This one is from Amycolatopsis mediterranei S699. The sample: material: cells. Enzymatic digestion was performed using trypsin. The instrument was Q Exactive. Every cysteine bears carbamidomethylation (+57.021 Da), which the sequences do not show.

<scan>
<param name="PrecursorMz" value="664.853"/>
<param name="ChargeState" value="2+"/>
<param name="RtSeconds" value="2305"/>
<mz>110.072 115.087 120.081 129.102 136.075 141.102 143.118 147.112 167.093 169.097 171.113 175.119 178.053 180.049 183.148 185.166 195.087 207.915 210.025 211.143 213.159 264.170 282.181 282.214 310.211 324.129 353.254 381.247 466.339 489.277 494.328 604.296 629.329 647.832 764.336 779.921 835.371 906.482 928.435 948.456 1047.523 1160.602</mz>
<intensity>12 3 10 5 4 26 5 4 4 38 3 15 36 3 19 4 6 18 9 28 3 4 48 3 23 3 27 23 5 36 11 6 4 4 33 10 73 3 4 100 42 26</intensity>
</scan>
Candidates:
  APLVLACDGVSAR, 99%
Modified residues: only the fixed ones
Formula: C56H97N17O18S
Calculated monoisotopic mass: 1327.6918 Da
Share of listed intensity explained: 80%
Cleavages seen: 9 of 12
Protein's organism: Amycolatopsis mediterranei
Measured neutral mass: 1327.691 Da
Fragment ions:
a2: 141.10
b2: 169.10
y1: 175.12
int. PL-CO: 183.15
int. LV-CO: 185.17
int. PL: 211.14
int. LV: 213.16
b3-H2O: 264.17
b3: 282.18
int. PLV: 310.21
a4: 353.25
b4: 381.25
a5: 466.34
y5: 489.28
b5: 494.33
y6: 604.30
y12++: 629.33
y7: 764.34
y8: 835.37
y9: 948.46
y10: 1047.52
y11: 1160.60